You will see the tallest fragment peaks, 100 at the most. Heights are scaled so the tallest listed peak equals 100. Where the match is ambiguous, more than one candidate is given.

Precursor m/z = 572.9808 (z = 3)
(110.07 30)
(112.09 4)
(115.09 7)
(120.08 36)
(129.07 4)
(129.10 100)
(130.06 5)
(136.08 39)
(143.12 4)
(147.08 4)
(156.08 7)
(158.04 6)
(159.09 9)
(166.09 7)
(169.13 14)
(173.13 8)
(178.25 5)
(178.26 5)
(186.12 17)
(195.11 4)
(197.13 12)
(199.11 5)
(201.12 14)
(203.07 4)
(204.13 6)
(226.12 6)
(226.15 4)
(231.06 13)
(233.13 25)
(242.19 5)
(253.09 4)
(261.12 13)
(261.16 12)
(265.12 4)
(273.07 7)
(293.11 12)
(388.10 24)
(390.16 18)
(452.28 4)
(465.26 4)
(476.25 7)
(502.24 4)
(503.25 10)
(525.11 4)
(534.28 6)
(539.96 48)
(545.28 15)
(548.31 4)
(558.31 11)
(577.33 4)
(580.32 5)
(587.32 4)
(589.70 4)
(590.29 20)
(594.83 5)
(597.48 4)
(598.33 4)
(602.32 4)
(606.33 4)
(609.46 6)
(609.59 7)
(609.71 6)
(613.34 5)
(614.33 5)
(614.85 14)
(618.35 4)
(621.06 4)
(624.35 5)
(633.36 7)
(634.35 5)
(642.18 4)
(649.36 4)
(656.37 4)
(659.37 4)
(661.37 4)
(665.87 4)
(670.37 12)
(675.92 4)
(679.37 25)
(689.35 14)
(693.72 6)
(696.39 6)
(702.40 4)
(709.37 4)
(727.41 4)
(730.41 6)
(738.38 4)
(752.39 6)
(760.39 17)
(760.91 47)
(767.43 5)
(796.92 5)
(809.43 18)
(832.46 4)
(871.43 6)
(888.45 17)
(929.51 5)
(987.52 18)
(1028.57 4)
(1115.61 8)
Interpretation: VPYEIKVQAVNSQGKG
Certainty: 0.99
Molecular formula: C76H125N21O24
Calculated monoisotopic mass: 1715.9206 Da
Error: -0.0 ppm
Share of listed intensity explained: 43%
Bond coverage: 14 of 15
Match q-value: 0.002
Protein: Neural cell adhesion molecule L1 (L1CAM, P32004)
Protein's organism: Homo sapiens
Residues the ladder does not order: K15-G16
Labelled peaks: immonium Y (136.08), a2 (169.13), y2-H2O (186.12), y4(2+) (195.11), b2 (197.13), y2 (204.13), y3 (261.16), int(PYE) (390.16), y5 (476.25), int(PYEI) (503.25), y15(3+) (539.96), y11(2+) (558.31), y6 (590.29), b5 (602.32), y12(2+) (614.85), y13-H2O(2+) (670.37), y13(2+) (679.37), y7 (689.35), b6 (730.41), y14-NH3(2+) (752.39), y8 (760.39), y14(2+) (760.91), y15(2+) (809.43), y9-NH3 (871.43), y9 (888.45), y10 (987.52), b9 (1028.57), y11 (1115.61)

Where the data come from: The sample analysed here came from Homo sapiens. Recorded for this sample: material: brain tumor tissue; clinical group: medulloblastoma; extract: HLA class II immunoprecipitation (Tü39 and L243). Protease: none. MS/MS on Orbitrap Fusion Lumos, fragmentation by HCD.